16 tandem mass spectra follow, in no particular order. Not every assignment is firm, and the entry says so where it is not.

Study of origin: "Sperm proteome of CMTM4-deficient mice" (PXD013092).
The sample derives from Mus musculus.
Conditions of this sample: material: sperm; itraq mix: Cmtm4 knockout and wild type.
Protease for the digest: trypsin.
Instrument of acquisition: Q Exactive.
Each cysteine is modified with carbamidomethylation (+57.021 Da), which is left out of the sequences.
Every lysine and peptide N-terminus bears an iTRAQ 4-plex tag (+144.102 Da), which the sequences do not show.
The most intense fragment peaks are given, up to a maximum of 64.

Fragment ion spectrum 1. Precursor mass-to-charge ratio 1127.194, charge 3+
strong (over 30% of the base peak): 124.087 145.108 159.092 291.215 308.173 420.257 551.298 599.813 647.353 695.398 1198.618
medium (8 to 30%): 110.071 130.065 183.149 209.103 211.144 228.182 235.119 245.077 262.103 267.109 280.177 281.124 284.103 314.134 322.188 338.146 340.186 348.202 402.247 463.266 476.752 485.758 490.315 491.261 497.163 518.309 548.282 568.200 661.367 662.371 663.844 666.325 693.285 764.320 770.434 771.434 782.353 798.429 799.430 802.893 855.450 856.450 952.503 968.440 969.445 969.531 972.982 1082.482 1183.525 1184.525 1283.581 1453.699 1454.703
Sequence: YKDSTSLDQSPTDIPVHEDDALSEWNE
Certainty: 0.60
Lower-ranked matches: -
Fragment ions: b1 (308.173) | W immonium (159.092) | tag ion (145.108) | b8 2+ (599.813) | b3 (695.398) | b8 (1198.618) | int. PVHEDD (693.285) | a1 (280.177) | H immonium (110.071) | b3 2+ (348.202) | int. PTD (314.134) | b6-H2O (952.503) | int. HEDD (497.163) | b9 2+ (663.844) | y2 (262.103) | y2-NH3 (245.077) | b6 2+ (485.758) | b6-H2O 2+ (476.752) | y19-H2O 2+ (1082.482)

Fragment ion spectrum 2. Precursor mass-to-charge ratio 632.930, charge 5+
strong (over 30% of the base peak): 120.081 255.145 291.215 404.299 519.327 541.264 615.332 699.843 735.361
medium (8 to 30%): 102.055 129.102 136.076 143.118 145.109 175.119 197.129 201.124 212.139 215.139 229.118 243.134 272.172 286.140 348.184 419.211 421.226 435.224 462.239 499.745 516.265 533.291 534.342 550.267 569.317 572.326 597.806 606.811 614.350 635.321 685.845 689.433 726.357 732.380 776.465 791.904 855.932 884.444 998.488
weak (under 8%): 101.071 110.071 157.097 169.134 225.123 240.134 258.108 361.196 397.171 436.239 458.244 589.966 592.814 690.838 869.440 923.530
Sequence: SISHYHETLGEALQGVELEFSGLDIK
Certainty: 0.99
Lower-ranked matches: -
Fragment ions: y1 (291.215) | y2 (404.299) | b12 2+ (735.361) | b11 2+ (699.843) | y3 (519.327) | F immonium (120.081) | b8-H2O 2+ (541.264) | b10 2+ (635.321) | b8 2+ (550.267) | b7 2+ (499.745) | int. TL-H2O (197.129) | y5 (689.433) | b15 2+ (884.444) | y6 (776.465) | b13 2+ (791.904) | Y immonium (136.076) | b9 2+ (606.811) | b9-H2O 2+ (597.806) | int. EL (243.134) | int. GVE (286.140) | b14 2+ (855.932) | b12-H2O 2+ (726.357) | b5 (732.380) | int. TL (215.139) | b4 (569.317) | int. GV-CO (129.102) | b7 (998.488) | int. IS (201.124) | int. VE (229.118) | tag ion (145.109) | E immonium (102.055) | b6 2+ (435.224) | b15 3+ (589.966) | y7 (923.530) | int. GV (157.097) | b11-H2O 2+ (690.838) | H immonium (110.071) | b6 (869.440) | int. EL-H2O (225.123) | Q immonium (101.071) | int. GEA (258.108)

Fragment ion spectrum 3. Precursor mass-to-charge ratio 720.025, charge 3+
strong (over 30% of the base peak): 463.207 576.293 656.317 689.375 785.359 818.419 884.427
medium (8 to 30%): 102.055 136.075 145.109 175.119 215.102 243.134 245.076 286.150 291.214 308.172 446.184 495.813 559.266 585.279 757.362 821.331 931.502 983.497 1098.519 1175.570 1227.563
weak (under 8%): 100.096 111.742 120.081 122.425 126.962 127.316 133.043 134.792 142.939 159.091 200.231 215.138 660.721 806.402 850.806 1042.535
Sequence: YYGGAEVVDEIELLCQR
Certainty: 0.99
Lower-ranked matches: -
Fragment ions: b6 (785.359) | b7 (884.427) | y6 (818.419) | y3 (463.207) | y4 (576.293) | y5 (689.375) | b5 (656.317) | b4 (585.279) | y9 (1175.570) | int. DE (245.076) | y1 (175.119) | b9 (1098.519) | b8 (983.497) | b10 (1227.563) | Y immonium (136.075) | y7 (931.502) | E immonium (102.055) | int. VD (215.102) | b1 (308.172) | a6 (757.362) | y4-NH3 (559.266) | y3-NH3 (446.184) | tag ion (145.109) | int. EI (243.134) | y2-NH3 (286.150) | int. EI-CO (215.138) | y8-H2O (1042.535) | C(cam) immonium (133.043)

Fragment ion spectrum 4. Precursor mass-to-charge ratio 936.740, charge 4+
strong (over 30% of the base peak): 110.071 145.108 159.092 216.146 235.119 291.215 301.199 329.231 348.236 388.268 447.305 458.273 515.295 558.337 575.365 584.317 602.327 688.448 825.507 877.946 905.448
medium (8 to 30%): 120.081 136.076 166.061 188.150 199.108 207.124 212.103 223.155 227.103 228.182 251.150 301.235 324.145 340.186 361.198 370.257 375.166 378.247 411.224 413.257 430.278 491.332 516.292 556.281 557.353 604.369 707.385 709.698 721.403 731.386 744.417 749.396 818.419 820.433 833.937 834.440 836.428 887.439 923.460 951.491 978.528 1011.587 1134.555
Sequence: ALEGSFSSPNYPKPHPELAYCVWHIQVGK
Certainty: 0.99
Lower-ranked matches: -
Fragment ions: y2 (348.236) | y3 (447.305) | y5 (688.448) | y4-NH3 (558.337) | H immonium (110.071) | y4 (575.365) | y1 (291.215) | b3 (458.273) | b1 (216.146) | y6 (825.507) | tag ion (145.108) | b5 (602.327) | W immonium (159.092) | b2 (329.231) | b5-H2O (584.317) | int. PH (235.119) | b8-H2O (905.448) | b4 (515.295) | Y immonium (136.076) | F immonium (120.081) | int. PE (227.103) | int. PN (212.103) | y4-H2O (557.353) | int. WH (324.145) | b7 (836.428) | int. PEL (340.186) | b6-H2O (731.386) | a1 (188.150) | b8 (923.460) | int. HI-CO (223.155) | int. PKPH (604.369) | y7 (1011.587) | b7-H2O (818.419) | b6 (749.396) | int. PELA (411.224) | int. PK (370.257) | b17 3+ (709.698) | int. HI (251.150) | y6 2+ (413.257) | b13 2+ M+1 (834.440) | int. PNYPK (744.417) | b10 (1134.555) | int. PNY (375.166) | int. PH-CO (207.124) | a3 (430.278) | b13 2+ (833.937) | int. PE-CO (199.108) | a6 (721.403) | a2 (301.235)

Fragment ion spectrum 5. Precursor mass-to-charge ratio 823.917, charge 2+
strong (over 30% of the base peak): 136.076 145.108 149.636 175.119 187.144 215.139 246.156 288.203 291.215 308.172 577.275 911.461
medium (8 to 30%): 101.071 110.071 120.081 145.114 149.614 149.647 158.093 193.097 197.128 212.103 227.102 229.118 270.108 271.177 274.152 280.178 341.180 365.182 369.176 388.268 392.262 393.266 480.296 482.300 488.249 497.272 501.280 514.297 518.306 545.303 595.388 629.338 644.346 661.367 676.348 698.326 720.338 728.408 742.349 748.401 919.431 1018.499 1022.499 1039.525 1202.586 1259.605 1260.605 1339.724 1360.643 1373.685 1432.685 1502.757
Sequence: ELNQVMEQLGDAR
Certainty: 0.99
Lower-ranked matches: -
Fragment ions: y2 (246.156) | y1 (175.119) | tag ion (145.108) | b1 (274.152) | b4 (629.338) | y11 (1260.605) | b5 (728.408) | b3 (501.280) | y1-NH3 (158.093) | y8 (919.431) | y9 (1018.499) | Q immonium (101.071) | y12 (1373.685)

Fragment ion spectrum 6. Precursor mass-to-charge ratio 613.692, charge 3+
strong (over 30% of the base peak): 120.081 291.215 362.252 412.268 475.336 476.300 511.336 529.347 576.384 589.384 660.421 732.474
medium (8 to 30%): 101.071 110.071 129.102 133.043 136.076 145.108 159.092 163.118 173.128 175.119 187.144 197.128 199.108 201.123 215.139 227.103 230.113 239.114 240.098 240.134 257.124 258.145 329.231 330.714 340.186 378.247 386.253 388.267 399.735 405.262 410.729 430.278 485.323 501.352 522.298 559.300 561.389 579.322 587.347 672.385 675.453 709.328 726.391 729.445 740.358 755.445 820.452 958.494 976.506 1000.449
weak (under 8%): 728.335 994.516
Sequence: FLALACSSLGVTIAK
Certainty: 0.99
Lower-ranked matches: -
Fragment ions: y2 (362.252) | y1 (291.215) | b4 (589.384) | b5 (660.421) | b3 (476.300) | y4 (576.384) | F immonium (120.081) | y6 (732.474) | y3 (475.336) | b8-H2O (976.506) | C(cam) immonium (133.043) | tag ion (145.108) | int. TI-CO (187.144) | b6 (820.452) | int. SLG (258.145) | int. TI (215.139) | b2 (405.262) | y5 (675.453) | int. SL (201.123) | int. TI-H2O (197.128) | a4 (561.389) | int. SLG-H2O (240.134) | int. SL-CO (173.128) | b8 (994.516)

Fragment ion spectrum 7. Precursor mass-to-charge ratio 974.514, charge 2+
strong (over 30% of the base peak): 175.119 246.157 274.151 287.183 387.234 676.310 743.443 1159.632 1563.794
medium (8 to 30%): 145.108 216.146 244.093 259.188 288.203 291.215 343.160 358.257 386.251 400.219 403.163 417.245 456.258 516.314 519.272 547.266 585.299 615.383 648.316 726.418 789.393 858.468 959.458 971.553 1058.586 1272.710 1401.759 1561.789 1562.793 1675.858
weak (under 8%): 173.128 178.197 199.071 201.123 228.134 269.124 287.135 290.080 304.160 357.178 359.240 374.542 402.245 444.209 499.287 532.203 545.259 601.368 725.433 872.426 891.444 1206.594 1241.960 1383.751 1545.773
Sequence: EICELTSIDQVVLER
Certainty: 0.99
Lower-ranked matches: -
Fragment ions: b1 (274.151) | y6 (743.443) | y1 (175.119) | b4 (676.310) | a1 (246.157) | b2 (387.234) | y10 (1159.632) | b5 (789.393) | tag ion (145.108) | b3 (547.266) | y9 (1058.586) | a3 (519.272) | y4 (516.314) | y13 M+1 (1562.793) | a4 (648.316) | y7 (858.468) | int. ICE (403.163) | y11 (1272.710) | y12 (1401.759) | y13 (1561.789) | y8 (971.553) | y6-NH3 (726.418) | b7-H2O (959.458) | y3 (417.245) | y5 (615.383) | y3-NH3 (400.219) | int. DQV (343.160) | int. DQ (244.093) | a2 (359.240) | b6-H2O (872.426) | int. SIDQ (444.209) | int. IDQ (357.178) | y6-H2O (725.433) | y2 (304.160) | int. SI-CO (173.128) | int. SI (201.123) | y4-NH3 (499.287) | y12-H2O (1383.751) | int. CE (290.080) | y2-NH3 (287.135) | int. QV (228.134)

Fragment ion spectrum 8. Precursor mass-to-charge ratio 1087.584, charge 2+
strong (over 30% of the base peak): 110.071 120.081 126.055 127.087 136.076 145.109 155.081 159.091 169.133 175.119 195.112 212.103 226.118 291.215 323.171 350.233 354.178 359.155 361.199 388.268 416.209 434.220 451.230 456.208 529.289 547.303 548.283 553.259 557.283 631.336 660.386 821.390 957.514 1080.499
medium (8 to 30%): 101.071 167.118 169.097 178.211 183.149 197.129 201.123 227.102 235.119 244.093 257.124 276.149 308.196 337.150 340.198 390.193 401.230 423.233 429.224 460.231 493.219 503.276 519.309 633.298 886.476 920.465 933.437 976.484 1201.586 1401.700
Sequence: MGTLLLTVDEAPLSVEWR
Certainty: 0.99
Lower-ranked matches: -
Fragment ions: b4 (547.303) | b3-H2O (416.209) | tag ion (145.109) | b5 (660.386) | y2 (361.199) | y1 (175.119) | b3 (434.220) | y8 (957.514) | b4-H2O (529.289) | W immonium (159.091) | y12 (1401.700) | y7 (886.476) | y10 (1201.586) | a4 (519.309) | b1 (276.149)

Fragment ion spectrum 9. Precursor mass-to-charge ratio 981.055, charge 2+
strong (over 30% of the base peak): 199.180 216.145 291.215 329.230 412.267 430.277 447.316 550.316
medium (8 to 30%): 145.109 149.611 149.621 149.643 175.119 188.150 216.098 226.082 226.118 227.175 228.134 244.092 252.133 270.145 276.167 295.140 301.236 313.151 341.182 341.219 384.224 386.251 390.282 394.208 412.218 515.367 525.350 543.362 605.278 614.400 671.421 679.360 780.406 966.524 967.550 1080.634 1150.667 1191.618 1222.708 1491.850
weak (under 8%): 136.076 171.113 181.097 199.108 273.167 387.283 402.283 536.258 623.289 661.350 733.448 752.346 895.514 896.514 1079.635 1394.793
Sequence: AITIAGVPQSVTECVK
Certainty: 0.99
Lower-ranked matches: -
Fragment ions: b3-H2O (412.267) | b3 (430.277) | b1 (216.145) | y1 (291.215) | b2 (329.230) | y3 (550.316) | tag ion (145.109) | b6 (671.421) | b4-H2O (525.350) | y5 (780.406) | b5 (614.400) | y9 (1191.618) | a1 (188.150) | b4 (543.362) | int. PQ (226.118) | y2 (390.282) | int. PQS (313.151) | int. VPQS (412.218) | a2 (301.236) | int. PQS-H2O (295.140) | y4 (679.360) | int. IAGV (341.219) | int. AGV (228.134) | a4 (515.367) | int. QS (216.098) | y4-H2O (661.350) | a3 (402.283)

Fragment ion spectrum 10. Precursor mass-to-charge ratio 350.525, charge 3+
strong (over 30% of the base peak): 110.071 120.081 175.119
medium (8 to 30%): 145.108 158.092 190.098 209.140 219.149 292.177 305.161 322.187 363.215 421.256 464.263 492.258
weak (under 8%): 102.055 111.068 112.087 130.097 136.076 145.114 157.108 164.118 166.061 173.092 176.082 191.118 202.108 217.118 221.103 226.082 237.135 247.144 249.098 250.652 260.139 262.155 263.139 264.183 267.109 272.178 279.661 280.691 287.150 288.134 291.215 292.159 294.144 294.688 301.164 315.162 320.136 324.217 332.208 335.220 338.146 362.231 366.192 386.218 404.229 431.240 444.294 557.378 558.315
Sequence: FAEHVFR
Certainty: 0.99
Lower-ranked matches: -
Fragment ions: H immonium (110.071) | y1 (175.119) | F immonium (120.081) | y2 (322.187) | y3 (421.256) | b1 (292.177) | y2-NH3 (305.161) | b3 (492.258) | tag ion (145.108) | y1-NH3 (158.092) | int. VF-CO (219.149) | a3 (464.263) | b2 (363.215) | int. HV-CO (209.140) | int. HV (237.135) | a1 (264.183) | E immonium (102.055) | int. EH-H2O (249.098) | y4 (558.315) | a2 (335.220) | int. EH (267.109) | R-NH3 immonium (112.087) | int. VF (247.144) | y4 2+ (279.661) | int. AEH (338.146) | y3-NH3 (404.229) | y1-H2O (157.108) | b4 2+ (315.162) | int. AEH-H2O (320.136)

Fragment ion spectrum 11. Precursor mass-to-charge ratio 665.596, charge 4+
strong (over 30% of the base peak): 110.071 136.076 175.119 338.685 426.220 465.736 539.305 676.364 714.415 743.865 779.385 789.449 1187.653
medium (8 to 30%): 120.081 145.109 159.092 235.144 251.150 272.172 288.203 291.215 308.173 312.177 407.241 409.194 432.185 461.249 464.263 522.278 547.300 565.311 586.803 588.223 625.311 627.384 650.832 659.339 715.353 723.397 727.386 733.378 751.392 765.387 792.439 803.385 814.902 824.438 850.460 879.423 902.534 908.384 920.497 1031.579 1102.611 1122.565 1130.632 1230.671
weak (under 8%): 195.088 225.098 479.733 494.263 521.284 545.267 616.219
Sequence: YVGTWVHGQQEGAAELIHLNHR
Certainty: 0.99
Lower-ranked matches: -
Fragment ions: H immonium (110.071) | y5 (676.364) | y4 (539.305) | y1 (175.119) | y5 2+ (338.685) | b12 2+ (743.865) | b13 2+ (779.385) | y6 (789.449) | y3 (426.220) | Y immonium (136.076) | b4-H2O (547.300) | b6 (850.460) | b4 (565.311) | b14 2+ (814.902) | b15 2+ (879.423) | b5 (751.392) | W immonium (159.092) | b10 2+ (650.832) | b1 (308.173) | tag ion (145.109) | y7 (902.534) | y2 (312.177) | b11 2+ (715.353) | b9 2+ (586.803) | b5-H2O (733.378) | a5 (723.397) | y5-NH3 (659.339) | int. IH (251.150) | y3-NH3 (409.194) | y8 (1031.579) | y9 (1102.611) | b3 (464.263) | y11 (1230.671) | b2 (407.241) | y4-NH3 (522.278) | b7 2+ (494.263) | int. HG (195.088)

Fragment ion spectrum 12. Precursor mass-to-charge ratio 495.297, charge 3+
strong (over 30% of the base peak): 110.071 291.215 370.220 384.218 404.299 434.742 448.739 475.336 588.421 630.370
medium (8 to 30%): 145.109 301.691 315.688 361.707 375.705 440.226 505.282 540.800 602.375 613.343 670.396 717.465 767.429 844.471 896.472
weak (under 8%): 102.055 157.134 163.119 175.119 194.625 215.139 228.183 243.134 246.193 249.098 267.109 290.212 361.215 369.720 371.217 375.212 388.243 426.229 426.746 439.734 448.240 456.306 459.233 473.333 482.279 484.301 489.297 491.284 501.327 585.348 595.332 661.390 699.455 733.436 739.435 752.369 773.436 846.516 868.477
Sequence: SRLEHELAIK
Certainty: 0.99
Lower-ranked matches: -
Fragment ions: y1 (291.215) | b6 2+ (448.739) | y3 (475.336) | b5 2+ (384.218) | y2 (404.299) | y4 (588.421) | H immonium (110.071) | b4 (630.370) | b4 2+ (315.688) | b4-NH3 (613.343) | b7 2+ (505.282) | b5 (767.429) | tag ion (145.109) | b5-NH3 2+ (375.705) | b6-NH3 2+ (440.226) | a4 (602.375) | y5 (717.465) | b6 (896.472) | b8 2+ (540.800) | a5 (739.435) | b2 (388.243) | b3-NH3 (484.301) | int. LE-CO (215.139) | E immonium (102.055) | b2-NH3 (371.217) | precursor-H2O 3+ (489.297) | int. EH (267.109) | y5-H2O (699.455) | a6 (868.477) | int. EH-H2O (249.098) | b6-H2O 2+ (439.734) | b5-H2O 2+ (375.212) | b2 2+ (194.625) | int. LE (243.134) | a3 (473.333) | b3 (501.327)

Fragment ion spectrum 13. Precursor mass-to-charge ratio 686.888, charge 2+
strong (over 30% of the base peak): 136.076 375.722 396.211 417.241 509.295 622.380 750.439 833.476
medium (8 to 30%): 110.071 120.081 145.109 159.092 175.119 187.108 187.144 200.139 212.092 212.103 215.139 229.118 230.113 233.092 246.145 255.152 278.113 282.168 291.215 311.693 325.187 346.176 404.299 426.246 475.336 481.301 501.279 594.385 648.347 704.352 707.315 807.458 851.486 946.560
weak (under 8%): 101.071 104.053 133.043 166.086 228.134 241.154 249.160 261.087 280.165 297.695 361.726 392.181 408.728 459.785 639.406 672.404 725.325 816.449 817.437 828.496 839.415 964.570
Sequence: HNLLQTLYNI
Certainty: 0.99
Lower-ranked matches: -
Fragment ions: b3 (509.295) | b4 (622.380) | b6-H2O (833.476) | Y immonium (136.076) | b6-H2O 2+ (417.241) | b5 (750.439) | b5 2+ (375.722) | b2 (396.211) | y2-NH3 (229.118) | b6 2+ (426.246) | int. YN (278.113) | a3 (481.301) | b6 (851.486) | int. QT-H2O (212.103) | y2 (246.145) | tag ion (145.109) | a4 (594.385) | int. TL-CO (187.144) | b1 (282.168) | b7-H2O (946.560) | H immonium (110.071) | int. TL (215.139) | int. QT (230.113) | y2-H2O (228.134) | Q immonium (101.071) | y3-NH3 (392.181) | b7 (964.570)

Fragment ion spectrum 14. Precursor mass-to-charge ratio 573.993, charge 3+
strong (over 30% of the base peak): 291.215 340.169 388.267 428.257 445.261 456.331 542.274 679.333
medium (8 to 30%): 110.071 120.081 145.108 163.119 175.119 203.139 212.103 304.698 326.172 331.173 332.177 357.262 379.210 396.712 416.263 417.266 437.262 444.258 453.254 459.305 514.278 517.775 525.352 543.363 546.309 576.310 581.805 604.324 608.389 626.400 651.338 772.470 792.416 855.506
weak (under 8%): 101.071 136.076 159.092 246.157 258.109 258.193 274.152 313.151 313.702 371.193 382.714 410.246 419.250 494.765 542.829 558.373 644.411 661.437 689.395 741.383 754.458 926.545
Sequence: AYYHLLEQVAPK
Certainty: 0.99
Lower-ranked matches: -
Fragment ions: y2 (388.267) | b4 2+ (340.169) | b3 (542.274) | b4 (679.333) | y1 (291.215) | b5 2+ (396.712) | H immonium (110.071) | y3 (459.305) | a4 (651.338) | b7 2+ (517.775) | a3 (514.278) | tag ion (145.108) | b2 (379.210) | b6 2+ (453.254) | b5 (792.416) | b8 2+ (581.805) | Y immonium (136.076) | int. LEQ (371.193) | Q immonium (101.071) | y4 (558.373) | int. EQ (258.109)

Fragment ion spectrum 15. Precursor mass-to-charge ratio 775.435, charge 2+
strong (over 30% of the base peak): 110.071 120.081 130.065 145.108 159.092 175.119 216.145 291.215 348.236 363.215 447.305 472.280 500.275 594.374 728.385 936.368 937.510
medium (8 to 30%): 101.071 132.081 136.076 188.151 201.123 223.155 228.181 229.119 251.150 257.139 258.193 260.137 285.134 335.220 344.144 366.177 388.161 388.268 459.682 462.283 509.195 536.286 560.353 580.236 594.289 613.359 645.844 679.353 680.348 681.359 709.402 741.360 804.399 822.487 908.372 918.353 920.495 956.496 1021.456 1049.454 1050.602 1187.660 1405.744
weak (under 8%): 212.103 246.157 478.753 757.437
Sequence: AFHLDLDFVGK
Certainty: 0.99
Lower-ranked matches: -
Fragment ions: y2 (348.236) | y1 (291.215) | y4 (594.374) | H immonium (110.071) | tag ion (145.108) | a3 (472.280) | b3 (500.275) | y3 (447.305) | F immonium (120.081) | b2 (363.215) | y7 (937.510) | b5 (728.385) | b1 (216.145) | y6 (822.487) | y8 (1050.602) | b7 (956.496) | int. FH (285.134) | y5 (709.402) | int. DLD (344.144) | a1 (188.151) | int. HL (251.150) | int. HL-CO (223.155) | int. FH-CO (257.139) | int. LD (229.119) | b4 (613.359) | y9 (1187.660) | int. LD-CO (201.123) | a2 (335.220) | y7-NH3 (920.495) | int. HLD (366.177) | b7 2+ (478.753)

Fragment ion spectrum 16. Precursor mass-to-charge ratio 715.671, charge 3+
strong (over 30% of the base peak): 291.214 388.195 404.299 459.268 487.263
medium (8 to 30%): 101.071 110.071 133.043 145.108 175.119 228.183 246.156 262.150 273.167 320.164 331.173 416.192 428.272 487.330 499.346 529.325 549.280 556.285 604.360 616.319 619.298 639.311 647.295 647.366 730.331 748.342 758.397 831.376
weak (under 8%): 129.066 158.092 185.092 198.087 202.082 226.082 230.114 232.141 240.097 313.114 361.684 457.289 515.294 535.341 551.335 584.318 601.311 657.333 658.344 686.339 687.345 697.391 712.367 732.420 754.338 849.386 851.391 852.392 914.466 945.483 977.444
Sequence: GEGVCTTQNSQQCM(+15.99)LK
Certainty: 0.99
Lower-ranked matches: -
Fragment ions: y1 (291.214) | b4 (487.263) | b3 (388.195) | y2 (404.299) | a4 (459.268) | b5 (647.295) | tag ion (145.108) | y4-CH4SO (647.366) | C(cam) immonium (133.043) | b6-H2O (730.331) | a5 (619.298) | b2 (331.173) | b7-H2O (831.376) | b6 (748.342) | Q immonium (101.071) | b8 (977.444) | y3 (551.335) | b7 (849.386)